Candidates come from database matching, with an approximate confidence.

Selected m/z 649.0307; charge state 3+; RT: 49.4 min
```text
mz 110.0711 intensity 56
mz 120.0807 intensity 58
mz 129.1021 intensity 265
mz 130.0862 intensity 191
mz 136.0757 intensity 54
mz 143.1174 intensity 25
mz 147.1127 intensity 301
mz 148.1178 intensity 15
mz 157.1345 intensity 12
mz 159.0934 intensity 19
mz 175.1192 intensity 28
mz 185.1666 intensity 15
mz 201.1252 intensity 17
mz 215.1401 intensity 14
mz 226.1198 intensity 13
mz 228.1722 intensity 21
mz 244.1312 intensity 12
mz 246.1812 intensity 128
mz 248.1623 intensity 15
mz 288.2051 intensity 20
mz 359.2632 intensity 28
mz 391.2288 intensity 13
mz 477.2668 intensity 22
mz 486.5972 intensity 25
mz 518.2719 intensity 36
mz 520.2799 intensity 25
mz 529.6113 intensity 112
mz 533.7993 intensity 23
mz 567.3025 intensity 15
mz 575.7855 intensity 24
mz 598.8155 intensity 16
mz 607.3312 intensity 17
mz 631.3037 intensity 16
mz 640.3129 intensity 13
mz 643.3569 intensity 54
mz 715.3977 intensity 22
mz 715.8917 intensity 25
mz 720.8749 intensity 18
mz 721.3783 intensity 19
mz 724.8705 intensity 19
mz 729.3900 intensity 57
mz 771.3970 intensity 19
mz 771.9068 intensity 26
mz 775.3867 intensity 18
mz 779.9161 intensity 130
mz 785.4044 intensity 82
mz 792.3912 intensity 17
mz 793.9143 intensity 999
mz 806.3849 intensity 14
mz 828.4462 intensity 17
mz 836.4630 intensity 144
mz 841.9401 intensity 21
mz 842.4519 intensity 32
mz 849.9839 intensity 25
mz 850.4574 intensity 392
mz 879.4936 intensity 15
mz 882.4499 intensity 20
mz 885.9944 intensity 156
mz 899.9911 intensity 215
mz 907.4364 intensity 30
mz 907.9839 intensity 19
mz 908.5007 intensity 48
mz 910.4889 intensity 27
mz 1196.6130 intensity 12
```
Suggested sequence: INRIFHERFPFELVK, 50%; else INRIFHERFPFEIVK, 50%
The sequence fits with Ile and with Leu.
Observed mass: 1944.070 Da
Explained peaks, taking the likeliest candidate: 147.1127 (y1), 246.1812 (y2), 359.2632 (y3), 879.4936 (y7), 391.2288 (b6++), 910.4889 (b7), 533.7993 (b8++), 607.3312 (b9++), 729.3900 (b11++), 793.9143 (b12++), 850.4574 (b13++), 899.9911 (b14++), 129.1021 (y1-H2O), 130.0862 (y1-NH3), 228.1722 (y2-H2O), 715.3977 (y6-NH3), 907.9839 (y14-NH3++), 598.8155 (b9-NH3++), 720.8749 (b11-NH3++), 785.4044 (b12-NH3++), 841.9401 (b13-NH3++), 643.3569 (p-NH3+++), 110.0711 (H immonium), 120.0807 (F immonium), 148.1178 (y1 M+1), 721.3783 (b11-NH3++ M+1)

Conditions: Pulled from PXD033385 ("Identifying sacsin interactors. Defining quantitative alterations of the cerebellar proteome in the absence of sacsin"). Species in the dataset: Homo sapiens and Mus musculus. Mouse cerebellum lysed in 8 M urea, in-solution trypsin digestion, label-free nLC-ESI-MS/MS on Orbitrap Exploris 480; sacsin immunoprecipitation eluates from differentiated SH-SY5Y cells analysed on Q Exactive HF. Recorded for this sample: strain: C57BL/6; material: cerebellum; genotype: Sacs knockout; extract: whole tissue lysate (8 M urea); method: Orbitrap Exploris 480. The digestion used trypsin. The spectra were recorded with HCD fragmentation.